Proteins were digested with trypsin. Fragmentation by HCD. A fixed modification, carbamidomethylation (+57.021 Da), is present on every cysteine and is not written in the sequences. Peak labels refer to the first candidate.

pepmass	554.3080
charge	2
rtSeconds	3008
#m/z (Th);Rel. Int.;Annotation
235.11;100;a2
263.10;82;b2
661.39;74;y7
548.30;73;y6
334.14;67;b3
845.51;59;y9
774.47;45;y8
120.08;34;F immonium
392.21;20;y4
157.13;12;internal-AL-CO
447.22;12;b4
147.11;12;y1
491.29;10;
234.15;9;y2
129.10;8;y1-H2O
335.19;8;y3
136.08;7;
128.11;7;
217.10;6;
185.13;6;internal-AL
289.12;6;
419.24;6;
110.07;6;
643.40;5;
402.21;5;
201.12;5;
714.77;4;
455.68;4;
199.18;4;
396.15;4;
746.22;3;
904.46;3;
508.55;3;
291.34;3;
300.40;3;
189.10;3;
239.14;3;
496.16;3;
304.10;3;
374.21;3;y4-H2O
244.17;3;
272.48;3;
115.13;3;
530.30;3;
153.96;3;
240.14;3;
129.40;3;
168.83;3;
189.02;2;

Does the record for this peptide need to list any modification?
Yes, the following: deamidation on N1.

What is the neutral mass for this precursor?
1106.601 Da, from (m/z − 1.00728) × 2.

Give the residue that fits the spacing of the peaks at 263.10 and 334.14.
With a residue mass of 71.04, alanine (A) matches the gap of 71.04.

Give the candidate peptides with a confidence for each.
N(+0.98)FALLGVGTSK (confidence 99%)

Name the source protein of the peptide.
Ubiquitin-like modifier-activating enzyme 6 (UBA6, A0AVT1), residues 478 to 488.

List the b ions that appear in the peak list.
b2, b3 and b4.

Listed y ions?
y1, y2, y3, y4, y6, y7, y8 and y9.

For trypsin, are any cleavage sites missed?
It has none.